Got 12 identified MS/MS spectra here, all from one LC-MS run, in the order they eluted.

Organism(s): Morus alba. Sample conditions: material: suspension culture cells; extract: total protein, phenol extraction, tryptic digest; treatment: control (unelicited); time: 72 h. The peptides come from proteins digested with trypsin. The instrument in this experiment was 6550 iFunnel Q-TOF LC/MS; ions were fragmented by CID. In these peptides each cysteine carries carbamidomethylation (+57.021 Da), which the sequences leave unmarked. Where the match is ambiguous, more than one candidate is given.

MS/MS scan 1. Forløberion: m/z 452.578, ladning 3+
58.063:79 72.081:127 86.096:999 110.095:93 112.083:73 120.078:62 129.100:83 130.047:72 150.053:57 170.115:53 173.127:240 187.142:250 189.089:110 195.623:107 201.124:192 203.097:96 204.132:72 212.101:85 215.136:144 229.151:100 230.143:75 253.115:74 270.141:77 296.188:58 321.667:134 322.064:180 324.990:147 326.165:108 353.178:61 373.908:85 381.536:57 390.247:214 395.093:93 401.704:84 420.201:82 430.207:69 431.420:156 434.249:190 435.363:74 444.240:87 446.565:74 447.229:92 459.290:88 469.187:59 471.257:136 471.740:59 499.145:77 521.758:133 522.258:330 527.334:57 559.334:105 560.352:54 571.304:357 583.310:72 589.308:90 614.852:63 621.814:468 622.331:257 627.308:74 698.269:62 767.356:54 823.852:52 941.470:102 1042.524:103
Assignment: ITVTSESTFSKR, 0.90
Intensity explained: 37%
Assignments:
  86.096 immonium L/I
  621.814 y11^2+
  571.304 y10^2+
  187.142 a2
  390.247 y3
  215.136 b2
  521.758 y9^2+
  72.081 immonium V
  195.623 y3^2+
  1042.524 y9
  941.470 y8
  446.565 p-H2O^3+

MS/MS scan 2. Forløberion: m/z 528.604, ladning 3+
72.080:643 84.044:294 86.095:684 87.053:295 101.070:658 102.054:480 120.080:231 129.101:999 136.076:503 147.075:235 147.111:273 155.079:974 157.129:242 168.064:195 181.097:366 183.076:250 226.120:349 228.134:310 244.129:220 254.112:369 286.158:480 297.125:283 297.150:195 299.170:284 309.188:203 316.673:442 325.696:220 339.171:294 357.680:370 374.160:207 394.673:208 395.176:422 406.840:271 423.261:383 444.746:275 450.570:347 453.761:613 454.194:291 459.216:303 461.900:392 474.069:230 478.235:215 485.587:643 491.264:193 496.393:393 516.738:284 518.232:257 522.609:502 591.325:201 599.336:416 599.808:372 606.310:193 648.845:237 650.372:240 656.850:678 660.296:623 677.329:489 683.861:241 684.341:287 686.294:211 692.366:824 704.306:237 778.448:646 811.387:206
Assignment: EAADKYQGANLYIK, 0.90
Intensity explained: 44%
Assignments:
  129.101 y1-H2O
  692.366 y12^2+
  86.095 immonium L/I
  656.850 y11^2+
  101.070 immonium Q
  778.448 y7
  660.296 b6-H2O
  453.761 y8^2+
  136.076 immonium Y
  522.609 p-H2O^3+
  102.054 a1
  395.176 b7-NH3^2+
  599.336 y10^2+
  423.261 y3
  254.112 b3-H2O
  84.044 immonium E-H2O
  299.170 int. ANL
  147.111 y1
  183.076 b2-H2O
  683.861 y12-NH3^2+
  244.129 a3
  325.696 y5^2+

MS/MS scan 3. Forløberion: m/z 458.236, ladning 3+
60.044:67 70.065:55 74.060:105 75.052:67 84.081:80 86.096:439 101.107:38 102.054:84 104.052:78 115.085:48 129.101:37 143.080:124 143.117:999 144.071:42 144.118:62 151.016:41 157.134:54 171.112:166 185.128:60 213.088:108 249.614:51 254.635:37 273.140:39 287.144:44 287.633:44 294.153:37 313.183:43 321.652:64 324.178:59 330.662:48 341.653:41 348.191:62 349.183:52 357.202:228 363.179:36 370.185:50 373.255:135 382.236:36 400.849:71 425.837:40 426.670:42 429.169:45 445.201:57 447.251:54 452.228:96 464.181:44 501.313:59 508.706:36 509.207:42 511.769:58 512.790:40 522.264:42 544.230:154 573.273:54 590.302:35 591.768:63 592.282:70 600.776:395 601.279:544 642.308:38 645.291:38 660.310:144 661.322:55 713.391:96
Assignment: DRGPFSPDQVVR, 0.90
Intensity explained: 20%
Assignments:
  357.202 y6^2+
  660.310 b6
  373.255 y3
  452.228 p-H2O^3+
  713.391 y6
  60.044 immonium S
  321.652 b6-H2O^2+
  348.191 y6-H2O^2+
  501.313 y4
  70.065 immonium P
  573.273 b5
  370.185 b7-H2O^2+
  330.662 b6^2+
  287.144 b5^2+
  642.308 b6-H2O

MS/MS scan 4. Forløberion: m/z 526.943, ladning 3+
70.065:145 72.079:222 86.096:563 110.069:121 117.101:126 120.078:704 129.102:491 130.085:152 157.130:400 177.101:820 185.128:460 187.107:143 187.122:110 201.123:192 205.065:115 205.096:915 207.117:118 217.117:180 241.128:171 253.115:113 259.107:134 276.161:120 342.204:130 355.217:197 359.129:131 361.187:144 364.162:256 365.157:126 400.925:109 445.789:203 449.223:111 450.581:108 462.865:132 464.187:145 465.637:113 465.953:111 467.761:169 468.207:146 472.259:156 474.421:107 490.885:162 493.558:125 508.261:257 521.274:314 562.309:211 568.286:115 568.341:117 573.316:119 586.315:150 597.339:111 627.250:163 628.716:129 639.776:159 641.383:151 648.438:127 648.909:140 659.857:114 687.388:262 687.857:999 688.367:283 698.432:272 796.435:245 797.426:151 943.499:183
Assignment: GFGFVQFAQLEHAK, 0.90
Intensity explained: 45%
Assignments:
  687.857 y12^2+
  205.096 b2
  177.101 a2
  120.078 immonium F
  86.096 immonium L/I
  129.102 y1-H2O
  521.274 p-NH3^3+
  508.261 b5
  796.435 y7
  72.079 immonium V
  201.123 y2-NH3
  943.499 y8
  472.259 y8^2+
  130.085 y1-NH3
  110.069 immonium H
  597.339 y5

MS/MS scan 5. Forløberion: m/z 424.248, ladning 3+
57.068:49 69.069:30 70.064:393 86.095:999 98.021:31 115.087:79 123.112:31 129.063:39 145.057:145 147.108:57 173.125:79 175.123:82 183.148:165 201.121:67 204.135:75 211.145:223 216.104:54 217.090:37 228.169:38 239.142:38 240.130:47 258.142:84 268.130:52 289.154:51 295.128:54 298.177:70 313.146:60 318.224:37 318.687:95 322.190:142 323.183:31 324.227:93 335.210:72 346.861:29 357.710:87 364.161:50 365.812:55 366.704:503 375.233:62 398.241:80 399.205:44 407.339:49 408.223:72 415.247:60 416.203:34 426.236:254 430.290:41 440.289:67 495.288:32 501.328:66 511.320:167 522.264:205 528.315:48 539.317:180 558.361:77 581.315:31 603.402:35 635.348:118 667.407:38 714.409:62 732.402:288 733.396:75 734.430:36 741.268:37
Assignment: SGAPLIPLAEFR, 0.90
Intensity explained: 61%
Assignments:
  86.095 immonium L/I
  366.704 y6^2+
  70.064 immonium P
  732.402 y6
  426.236 b5
  211.145 int. PL
  522.264 y4
  539.317 b6
  511.320 a6
  183.148 int. PL-CO
  322.190 y2
  635.348 y5
  324.227 int. PLI
  398.241 a5
  408.223 b5-H2O
  313.146 b4
  528.315 y9^2+

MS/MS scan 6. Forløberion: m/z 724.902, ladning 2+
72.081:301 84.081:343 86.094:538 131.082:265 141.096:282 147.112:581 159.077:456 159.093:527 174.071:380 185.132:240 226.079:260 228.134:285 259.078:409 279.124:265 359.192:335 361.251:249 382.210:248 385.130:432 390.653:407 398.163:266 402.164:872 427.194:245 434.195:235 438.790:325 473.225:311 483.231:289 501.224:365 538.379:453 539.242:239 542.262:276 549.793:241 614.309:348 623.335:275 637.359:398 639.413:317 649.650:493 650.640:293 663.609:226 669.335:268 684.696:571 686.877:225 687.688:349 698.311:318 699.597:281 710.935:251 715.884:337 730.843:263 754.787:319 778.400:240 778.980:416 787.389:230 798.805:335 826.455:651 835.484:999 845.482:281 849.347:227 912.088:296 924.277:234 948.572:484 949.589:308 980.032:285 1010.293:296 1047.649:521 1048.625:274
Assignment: SANEVILVIEAYK, 0.99
Intensity explained: 36%
Assignments:
  835.484 y7
  402.164 b4
  826.455 b8
  147.112 y1
  86.094 immonium L/I
  1047.649 y9
  948.572 y8
  159.077 b2
  385.130 b4-NH3
  637.359 y11-NH3^2+
  501.224 b5
  614.309 b6
  84.081 immonium K-NH3
  715.884 p-H2O^2+
  72.081 immonium V
  623.335 y5
  131.082 a2

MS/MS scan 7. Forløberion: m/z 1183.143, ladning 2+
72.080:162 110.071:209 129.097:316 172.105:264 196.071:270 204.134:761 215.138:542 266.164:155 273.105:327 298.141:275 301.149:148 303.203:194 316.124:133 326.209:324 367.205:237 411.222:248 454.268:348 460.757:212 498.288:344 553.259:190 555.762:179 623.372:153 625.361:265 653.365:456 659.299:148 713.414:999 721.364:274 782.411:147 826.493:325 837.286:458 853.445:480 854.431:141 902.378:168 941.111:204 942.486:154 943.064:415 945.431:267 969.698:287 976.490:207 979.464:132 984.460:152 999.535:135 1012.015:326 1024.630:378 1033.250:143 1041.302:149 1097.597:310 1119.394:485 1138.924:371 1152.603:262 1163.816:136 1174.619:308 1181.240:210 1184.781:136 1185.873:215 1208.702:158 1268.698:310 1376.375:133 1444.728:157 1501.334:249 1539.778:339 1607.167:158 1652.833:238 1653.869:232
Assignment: TLTTVHEAMLEDVVLPAEIVGK, 0.90
Intensity explained: 41%
Assignments:
  713.414 y7
  204.134 y2
  215.138 b2
  853.445 b8
  653.365 b6
  1024.630 y10
  498.288 b5-H2O
  1539.778 b14
  826.493 y8
  1268.698 y12
  1174.619 p-NH3^2+
  298.141 int. PAE
  625.361 a6
  411.222 int. LPAE
  1652.833 b15
  110.071 immonium H
  303.203 y3
  72.080 immonium V
  782.411 b7

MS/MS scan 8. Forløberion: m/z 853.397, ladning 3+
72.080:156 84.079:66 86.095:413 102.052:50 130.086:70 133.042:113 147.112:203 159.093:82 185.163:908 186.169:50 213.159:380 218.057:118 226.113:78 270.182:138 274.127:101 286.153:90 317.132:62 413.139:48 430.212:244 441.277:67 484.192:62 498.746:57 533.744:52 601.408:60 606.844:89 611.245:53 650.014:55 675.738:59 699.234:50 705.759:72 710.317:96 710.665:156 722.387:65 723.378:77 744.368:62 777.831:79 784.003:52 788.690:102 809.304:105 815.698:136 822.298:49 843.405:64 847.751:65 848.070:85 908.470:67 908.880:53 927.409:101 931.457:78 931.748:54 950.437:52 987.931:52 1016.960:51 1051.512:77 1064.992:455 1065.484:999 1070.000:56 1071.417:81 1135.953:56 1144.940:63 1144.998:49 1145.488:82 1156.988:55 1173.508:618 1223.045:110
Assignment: IVGCPGGEGEDEHDVVWFWLEK, 0.90
Intensity explained: 65%
Assignments:
  1065.484 y18^2+ isotope
  185.163 a2
  1173.508 y20^2+
  1064.992 y18^2+
  86.095 immonium L/I
  213.159 b2
  430.212 b4
  147.112 y1
  72.080 immonium V
  270.182 b3
  815.698 y21^3+
  133.042 immonium C(cam)
  1223.045 y21^2+
  286.153 int. VW
  159.093 immonium W
  130.086 y1-NH3
  908.470 y6
  722.387 y5
  744.368 y11^2+
  950.437 y15-H2O^2+
  186.169 a2 isotope
  1144.998 y19^2+

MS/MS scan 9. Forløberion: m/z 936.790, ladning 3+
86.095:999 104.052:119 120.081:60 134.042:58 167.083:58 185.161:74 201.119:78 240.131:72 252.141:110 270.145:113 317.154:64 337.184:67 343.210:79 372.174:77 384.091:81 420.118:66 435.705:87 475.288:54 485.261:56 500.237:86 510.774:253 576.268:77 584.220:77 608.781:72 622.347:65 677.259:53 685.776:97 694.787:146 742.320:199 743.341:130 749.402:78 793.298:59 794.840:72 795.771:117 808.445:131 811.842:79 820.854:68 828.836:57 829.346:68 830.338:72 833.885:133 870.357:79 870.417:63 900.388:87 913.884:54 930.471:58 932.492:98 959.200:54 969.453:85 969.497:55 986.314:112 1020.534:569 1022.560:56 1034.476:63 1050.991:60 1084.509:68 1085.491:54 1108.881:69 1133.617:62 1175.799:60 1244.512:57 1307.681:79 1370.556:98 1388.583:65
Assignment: LPSPMGESAVDCGSLSSLPDVSFTIGGK, 0.90
Intensity explained: 43%
Assignments:
  86.095 immonium L/I
  1020.534 y10
  510.774 y10^2+
  808.445 y8
  104.052 immonium M
  1370.556 b14-H2O
  969.453 b10
  1307.681 y13
  1084.509 b11
  420.118 int. DCGS
  1388.583 b14
  622.347 y6
  870.417 b9
  1133.617 y11
  120.081 immonium F
  1244.512 b12
  475.288 y5

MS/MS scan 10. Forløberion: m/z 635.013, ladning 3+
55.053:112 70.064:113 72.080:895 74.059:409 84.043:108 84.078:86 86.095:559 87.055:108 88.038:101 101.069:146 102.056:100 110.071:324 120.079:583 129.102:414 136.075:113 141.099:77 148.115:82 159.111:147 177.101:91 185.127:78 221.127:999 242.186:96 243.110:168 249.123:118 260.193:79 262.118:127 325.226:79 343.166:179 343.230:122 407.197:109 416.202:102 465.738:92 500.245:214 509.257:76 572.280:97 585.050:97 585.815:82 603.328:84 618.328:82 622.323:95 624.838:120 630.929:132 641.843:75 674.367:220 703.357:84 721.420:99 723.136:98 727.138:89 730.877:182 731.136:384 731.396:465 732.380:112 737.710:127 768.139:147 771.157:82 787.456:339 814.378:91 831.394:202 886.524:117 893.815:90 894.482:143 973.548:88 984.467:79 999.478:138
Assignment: NPLNYTQVSVLADDILK, 0.99
Intensity explained: 39%
Assignments:
  72.080 immonium V
  86.095 immonium L/I
  129.102 y1-H2O
  74.059 y1^2+
  787.456 y7
  674.367 y6
  831.394 b7
  101.069 immonium Q
  999.478 b9-H2O
  886.524 y8
  70.064 immonium P
  136.075 immonium Y
  84.043 immonium Q-NH3
  87.055 a1
  88.038 immonium D
  242.186 y2-H2O
  814.378 b7-NH3
  973.548 y9
  603.328 y5
  260.193 y2

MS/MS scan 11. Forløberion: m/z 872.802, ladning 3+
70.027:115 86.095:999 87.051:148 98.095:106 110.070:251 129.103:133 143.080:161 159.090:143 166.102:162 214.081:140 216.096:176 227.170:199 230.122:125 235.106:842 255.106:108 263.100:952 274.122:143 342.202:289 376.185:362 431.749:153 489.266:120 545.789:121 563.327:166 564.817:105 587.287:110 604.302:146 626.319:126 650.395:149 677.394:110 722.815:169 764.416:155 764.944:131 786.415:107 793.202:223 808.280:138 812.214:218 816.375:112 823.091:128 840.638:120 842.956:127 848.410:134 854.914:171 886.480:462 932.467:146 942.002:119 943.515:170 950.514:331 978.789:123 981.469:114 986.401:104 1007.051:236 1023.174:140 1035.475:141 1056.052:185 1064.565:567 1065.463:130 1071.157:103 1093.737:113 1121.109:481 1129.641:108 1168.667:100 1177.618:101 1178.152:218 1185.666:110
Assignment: DFLLDLQSGTLDLGPGLNALSSNKK, 0.90
Intensity explained: 53%
Assignments:
  86.095 immonium L/I
  263.100 b2
  235.106 a2
  1064.565 y21^2+
  1121.109 y22^2+
  886.480 y18^2+
  376.185 b3
  950.514 y19^2+
  342.202 int. LLD
  1007.051 y20^2+
  1056.052 y21-NH3^2+
  216.096 int. QS
  604.302 b5
  932.467 b8
  129.103 y1-H2O
  842.956 y17^2+
  489.266 b4
  942.002 y19-NH3^2+
  1185.666 y12
  564.817 y11^2+
  1168.667 y23-H2O^2+

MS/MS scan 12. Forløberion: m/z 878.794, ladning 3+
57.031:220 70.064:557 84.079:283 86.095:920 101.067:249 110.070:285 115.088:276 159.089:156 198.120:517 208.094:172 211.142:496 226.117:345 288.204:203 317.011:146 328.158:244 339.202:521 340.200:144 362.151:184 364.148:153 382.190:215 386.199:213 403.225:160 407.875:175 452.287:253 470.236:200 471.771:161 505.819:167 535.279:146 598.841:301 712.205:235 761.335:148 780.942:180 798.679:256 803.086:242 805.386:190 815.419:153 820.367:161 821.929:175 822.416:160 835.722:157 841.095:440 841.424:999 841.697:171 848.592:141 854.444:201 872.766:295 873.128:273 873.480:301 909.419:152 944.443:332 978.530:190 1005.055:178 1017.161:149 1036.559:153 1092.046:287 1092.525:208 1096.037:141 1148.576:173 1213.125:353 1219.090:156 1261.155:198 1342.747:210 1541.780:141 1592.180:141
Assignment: IPQLTFDLVFEKEFELTHNWK, 0.90
Intensity explained: 39%
Assignments:
  841.424 y20^3+ isotope
  86.095 immonium L/I
  70.064 immonium P
  339.202 b3
  211.142 b2
  841.095 y20^3+
  1092.046 y17^2+
  110.070 immonium H
  84.079 immonium K-NH3
  873.128 p-NH3^3+
  452.287 b4
  854.444 b14^2+
  1261.155 y20^2+
  1148.576 y18^2+
  159.089 immonium W
  815.419 b7
  364.148 int. TFD